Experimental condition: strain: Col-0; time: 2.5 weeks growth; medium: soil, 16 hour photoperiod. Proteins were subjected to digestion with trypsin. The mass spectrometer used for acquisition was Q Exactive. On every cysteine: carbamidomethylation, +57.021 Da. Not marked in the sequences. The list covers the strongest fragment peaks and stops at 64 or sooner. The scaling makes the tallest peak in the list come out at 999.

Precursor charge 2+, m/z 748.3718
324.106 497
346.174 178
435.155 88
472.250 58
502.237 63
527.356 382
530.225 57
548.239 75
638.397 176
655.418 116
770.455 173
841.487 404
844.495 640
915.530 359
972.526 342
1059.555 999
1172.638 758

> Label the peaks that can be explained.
[(527.36, "y5"), (655.42, "y6"), (770.46, "y7"), (841.49, "y8"), (972.53, "y9"), (1059.56, "y10"), (1172.64, "y11"), (324.11, "b2"), (638.40, "y6-NH3")]

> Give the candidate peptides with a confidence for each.
YCLSMADQPAVLK
Confidence in the match: 99%

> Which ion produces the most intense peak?
m/z 1059.555 = y10; the last 10 residues (SMADQPAVLK), charge 1+.

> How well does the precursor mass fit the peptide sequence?
The expected m/z is 748.3678, making the error +5.3 ppm.